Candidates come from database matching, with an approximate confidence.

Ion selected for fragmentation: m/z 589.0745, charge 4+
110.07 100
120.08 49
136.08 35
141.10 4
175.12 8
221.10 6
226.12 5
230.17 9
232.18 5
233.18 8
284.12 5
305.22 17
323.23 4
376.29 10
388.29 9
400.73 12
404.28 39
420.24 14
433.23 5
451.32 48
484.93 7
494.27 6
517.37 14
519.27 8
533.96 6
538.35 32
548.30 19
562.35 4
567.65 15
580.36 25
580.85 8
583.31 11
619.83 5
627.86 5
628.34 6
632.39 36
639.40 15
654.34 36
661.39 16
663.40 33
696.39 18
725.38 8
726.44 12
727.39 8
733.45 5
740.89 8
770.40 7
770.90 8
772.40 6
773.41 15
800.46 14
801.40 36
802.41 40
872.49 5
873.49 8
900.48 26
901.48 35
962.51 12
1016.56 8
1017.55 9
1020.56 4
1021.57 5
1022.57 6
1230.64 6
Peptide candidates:
#1 (tmtpro)-VIDTNDHRPQFSTSK(tmtpro) (prob. 0.99)
PTMs: a TMTpro tag on the N-terminus and a TMTpro tag on K15; Chemical formula: C90[13C]14H167N25[15N]4O32; Share of listed intensity explained: 48%; Bonds covered: 12 of 14; Species: Homo sapiens
Peak annotations:
110.07 100 imm(H)
120.08 49 imm(F)
136.08 35 none
141.10 4 none
175.12 8 none
221.10 6 none
226.12 5 int PQ
230.17 9 none
232.18 5 none
233.18 8 none
284.12 5 none
305.22 17 cleaved tag
323.23 4 none
376.29 10 a1
388.29 9 none
400.73 12 none
404.28 39 b1
420.24 14 none
433.23 5 none
451.32 48 y1
484.93 7 none
494.27 6 b10+++
517.37 14 b2
519.27 8 none
533.96 6 none
538.35 32 y2
548.30 19 none
562.35 4 none
567.65 15 none
580.36 25 none
580.85 8 none
583.31 11 none
619.83 5 b8-NH3++
627.86 5 y8++
628.34 6 b8++
632.39 36 b3
639.40 15 y3
654.34 36 none
661.39 16 none
663.40 33 none
696.39 18 y9++
725.38 8 none
726.44 12 y4
727.39 8 none
733.45 5 b4
740.89 8 b10++
770.40 7 none
770.90 8 none
772.40 6 none
773.41 15 none
800.46 14 none
801.40 36 none
802.41 40 y11-NH3++
872.49 5 none
873.49 8 none
900.48 26 none
901.48 35 none
962.51 12 b6
1016.56 8 none
1017.55 9 none
1020.56 4 none
1021.57 5 none
1022.57 6 none
1230.64 6 none

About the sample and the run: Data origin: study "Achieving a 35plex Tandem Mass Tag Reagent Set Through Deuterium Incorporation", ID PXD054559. The sample is from Homo sapiens. Sample details: material: cells. Enzyme used for proteolysis: trypsin. Fragmented by HCD.